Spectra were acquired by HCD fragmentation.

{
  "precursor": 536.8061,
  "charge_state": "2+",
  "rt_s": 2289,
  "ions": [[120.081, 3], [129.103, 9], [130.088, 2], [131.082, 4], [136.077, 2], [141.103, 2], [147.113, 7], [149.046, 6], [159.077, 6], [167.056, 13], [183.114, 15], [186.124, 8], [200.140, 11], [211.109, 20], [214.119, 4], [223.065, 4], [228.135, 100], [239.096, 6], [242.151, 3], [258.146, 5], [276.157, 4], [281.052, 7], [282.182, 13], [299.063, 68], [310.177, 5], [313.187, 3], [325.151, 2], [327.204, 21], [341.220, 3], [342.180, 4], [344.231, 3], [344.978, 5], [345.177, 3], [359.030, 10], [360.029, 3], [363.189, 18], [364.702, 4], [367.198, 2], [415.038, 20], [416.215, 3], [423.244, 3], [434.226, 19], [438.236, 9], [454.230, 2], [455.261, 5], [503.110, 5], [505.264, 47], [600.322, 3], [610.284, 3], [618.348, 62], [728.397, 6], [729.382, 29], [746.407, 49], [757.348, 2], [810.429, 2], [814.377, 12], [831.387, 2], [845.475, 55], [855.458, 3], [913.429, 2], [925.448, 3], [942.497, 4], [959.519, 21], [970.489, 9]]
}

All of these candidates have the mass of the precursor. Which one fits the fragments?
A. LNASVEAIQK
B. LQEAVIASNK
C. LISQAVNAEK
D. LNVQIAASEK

Option D. The b and y ions that match come to 5 for A, 3 for B, 3 for C and 13 for D.

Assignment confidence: 99%
Fragment annotation:
y1-H2O 129.10
y1-NH3 130.09
int AS-CO 131.08
y1 147.11
int AS 159.08
int NV-CO 186.12
a2 200.14
b2-NH3 211.11
int NV 214.12
b2 228.14
int QI 242.15
y2-H2O 258.15
y2 276.16
b3-NH3 310.18
int QIA 313.19
b3 327.20
int VQI 341.22
int NVQ 342.18
y3-H2O 345.18
y3 363.19
y7-H2O 2+ 364.70
y4-H2O 416.22
y8 2+ 423.24
y4 434.23
b4-NH3 438.24
b4 455.26
y5 505.26
y6 618.35
y7-H2O 728.40
y7-NH3 729.38
y7 746.41
y8 845.48
y9-NH3 942.50
y9 959.52